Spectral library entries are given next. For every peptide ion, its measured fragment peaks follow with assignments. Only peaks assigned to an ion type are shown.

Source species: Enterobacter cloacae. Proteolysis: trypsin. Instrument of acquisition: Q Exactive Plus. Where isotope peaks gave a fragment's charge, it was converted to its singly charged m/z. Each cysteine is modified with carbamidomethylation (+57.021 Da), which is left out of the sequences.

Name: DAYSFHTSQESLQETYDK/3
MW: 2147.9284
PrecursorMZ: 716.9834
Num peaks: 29
159.077 99 a2+
187.072 39 b2+
258.109 13 internal QE
262.140 31 y2+
285.135 13 internal FH
350.135 12 b3+
372.167 12 internal SFH
425.205 35 y3+
473.217 10 internal SFHT
526.253 54 y4+
535.233 11 internal YSFH
637.283 21 y5-H2O+
655.298 48 y5+
721.296 11 b6+
765.342 12 y6-H2O+
766.329 57 y6-NH3+
783.355 100 y6+
891.906 10 y15-NH3++
896.440 47 y7+
983.469 64 y8+
1037.433 17 b9+
1112.515 18 y9+
1166.484 21 b10+
1253.514 17 b11+
1327.602 27 y11+
1428.653 36 y12+
1547.702 31 y13-H2O+
1944.863 35 y16-H2O+
1962.878 49 y16+
Probability: 99%